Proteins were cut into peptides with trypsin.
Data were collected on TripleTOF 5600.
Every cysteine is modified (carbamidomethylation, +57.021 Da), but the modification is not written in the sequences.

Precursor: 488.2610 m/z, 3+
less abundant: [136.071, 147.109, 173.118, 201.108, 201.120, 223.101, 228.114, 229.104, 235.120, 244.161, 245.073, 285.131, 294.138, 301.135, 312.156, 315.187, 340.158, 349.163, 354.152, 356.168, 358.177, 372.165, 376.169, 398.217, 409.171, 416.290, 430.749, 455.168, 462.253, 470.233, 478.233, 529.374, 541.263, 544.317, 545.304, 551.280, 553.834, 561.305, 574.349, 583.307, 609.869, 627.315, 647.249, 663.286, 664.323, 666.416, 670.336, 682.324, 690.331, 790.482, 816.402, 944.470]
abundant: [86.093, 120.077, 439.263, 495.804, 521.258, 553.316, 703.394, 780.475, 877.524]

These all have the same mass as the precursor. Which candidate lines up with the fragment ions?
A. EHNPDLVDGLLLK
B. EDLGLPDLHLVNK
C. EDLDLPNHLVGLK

C (EDLDLPNHLVGLK).

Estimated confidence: confident
Interpreted peaks:
* 439.26 = y8(2+)
* 495.80 = y9(2+)
* 877.52 = y8
* 780.48 = y7
* 553.32 = y10(2+)
* 544.32 = y10-H2O(2+)
* 455.17 = b4-H2O
* 416.29 = y4
* 430.75 = y8-NH3(2+)
* 529.37 = y5
* 245.07 = b2
* 609.87 = y11(2+)
* 349.16 = int. PNH